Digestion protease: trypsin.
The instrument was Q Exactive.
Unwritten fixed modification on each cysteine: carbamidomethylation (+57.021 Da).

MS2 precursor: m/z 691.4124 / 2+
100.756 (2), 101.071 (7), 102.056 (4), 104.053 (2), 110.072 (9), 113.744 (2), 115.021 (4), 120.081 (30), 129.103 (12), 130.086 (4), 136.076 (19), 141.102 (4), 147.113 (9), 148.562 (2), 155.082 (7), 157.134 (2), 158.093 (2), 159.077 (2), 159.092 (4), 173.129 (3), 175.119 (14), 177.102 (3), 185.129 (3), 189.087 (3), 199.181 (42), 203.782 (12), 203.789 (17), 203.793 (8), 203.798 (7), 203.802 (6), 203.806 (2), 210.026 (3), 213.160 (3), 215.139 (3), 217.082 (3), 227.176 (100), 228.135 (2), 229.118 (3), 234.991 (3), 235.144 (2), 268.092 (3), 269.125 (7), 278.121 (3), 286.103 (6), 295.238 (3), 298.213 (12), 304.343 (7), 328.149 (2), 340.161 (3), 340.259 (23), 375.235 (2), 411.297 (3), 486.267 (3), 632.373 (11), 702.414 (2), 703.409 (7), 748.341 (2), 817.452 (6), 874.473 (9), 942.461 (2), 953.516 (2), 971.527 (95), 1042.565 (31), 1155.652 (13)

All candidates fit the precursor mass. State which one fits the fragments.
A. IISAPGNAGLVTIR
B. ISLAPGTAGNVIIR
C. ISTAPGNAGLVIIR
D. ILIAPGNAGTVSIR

It's D: ILIAPGNAGTVSIR. Tally of matched b and y ions: 3 for A, 1 for B, 1 for C and 13 for D.

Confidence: high
Peak annotations: 175.12 (y1), 375.24 (y3), 632.37 (y6), 703.41 (y7), 817.45 (y8), 874.47 (y9), 971.53 (y10), 486.27 (y10(2+)), 1042.57 (y11), 1155.65 (y12), 227.18 (b2), 340.26 (b3), 411.30 (b4), 158.09 (y1-17), 953.52 (y10-18), 199.18 (a2), 155.08 (PG internal), 157.13 (IA-28 internal), 159.08 (GT internal), 185.13 (IA internal), 269.13 (PGN internal), 298.21 (LIA internal), 340.16 (APGN internal)